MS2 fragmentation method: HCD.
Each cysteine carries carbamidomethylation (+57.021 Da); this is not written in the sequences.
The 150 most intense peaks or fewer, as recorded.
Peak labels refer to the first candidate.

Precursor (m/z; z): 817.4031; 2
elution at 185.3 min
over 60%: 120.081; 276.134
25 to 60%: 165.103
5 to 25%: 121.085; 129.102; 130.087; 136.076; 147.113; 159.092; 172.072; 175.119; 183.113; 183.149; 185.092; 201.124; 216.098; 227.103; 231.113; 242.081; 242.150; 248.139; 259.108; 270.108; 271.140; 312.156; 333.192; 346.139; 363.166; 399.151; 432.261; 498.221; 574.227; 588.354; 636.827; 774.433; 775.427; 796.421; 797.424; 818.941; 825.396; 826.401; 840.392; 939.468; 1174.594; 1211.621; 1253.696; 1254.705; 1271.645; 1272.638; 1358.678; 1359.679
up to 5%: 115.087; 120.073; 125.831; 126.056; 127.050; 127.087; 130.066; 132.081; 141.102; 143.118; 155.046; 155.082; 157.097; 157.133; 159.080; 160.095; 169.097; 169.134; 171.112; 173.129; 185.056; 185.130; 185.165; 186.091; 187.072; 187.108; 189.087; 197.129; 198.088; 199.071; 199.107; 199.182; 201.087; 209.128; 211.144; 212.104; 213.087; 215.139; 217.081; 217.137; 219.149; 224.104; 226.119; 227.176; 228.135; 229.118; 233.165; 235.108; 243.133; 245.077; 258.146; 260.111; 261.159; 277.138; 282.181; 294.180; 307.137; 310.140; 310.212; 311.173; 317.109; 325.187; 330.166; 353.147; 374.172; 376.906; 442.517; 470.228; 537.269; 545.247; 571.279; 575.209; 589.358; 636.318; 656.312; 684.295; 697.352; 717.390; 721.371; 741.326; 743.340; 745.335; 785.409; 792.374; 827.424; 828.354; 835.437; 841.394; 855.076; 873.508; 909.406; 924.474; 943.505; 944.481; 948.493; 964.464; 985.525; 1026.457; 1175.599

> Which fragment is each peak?
- 120.081: Imm-F
- 121.085: Imm-F iso1
- 127.087: internal PG-CO
- 129.102: y1-H2O
- 130.087: y1-NH3
- 147.113: y1
- 155.082: internal PG
- 157.097: internal GV
- 159.092: Imm-W
- 160.095: Imm-W iso1
- 185.092: internal SP
- 198.088: internal QS-H2O
- 201.124: internal EV-CO
- 216.098: internal QS
- 217.081: internal DE-CO
- 229.118: internal EV
- 245.077: internal DE
- 248.139: a2
- 259.108: b2-NH3
- 260.111: b2-NH3 iso1
- 270.108: internal PGD
- 276.134: b2
- 277.138: b2 iso1
- 333.192: y2
- 346.139: b3-NH3
- 363.166: b3
- 399.151: internal PGDE
- 432.261: y3
- 498.221: internal PGDEV
- 588.354: y5
- 589.358: y5 iso1
- 636.318: y11++
- 684.295: internal PGDEVW
- 774.433: y6
- 873.508: y7
- 985.525: y8-NH3
- 1174.594: y10
- 1175.599: y10 iso1
- 1271.645: y11
- 1272.638: y11 iso1
- 1358.678: y12
- 1359.679: y12 iso1

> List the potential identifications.
FQSPGDEVWGVVWK (very strong, 99%)

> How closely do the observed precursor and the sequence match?
The calculated value is m/z 817.4041, and the resulting error is -1.2 ppm.

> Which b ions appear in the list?
b2 and b3.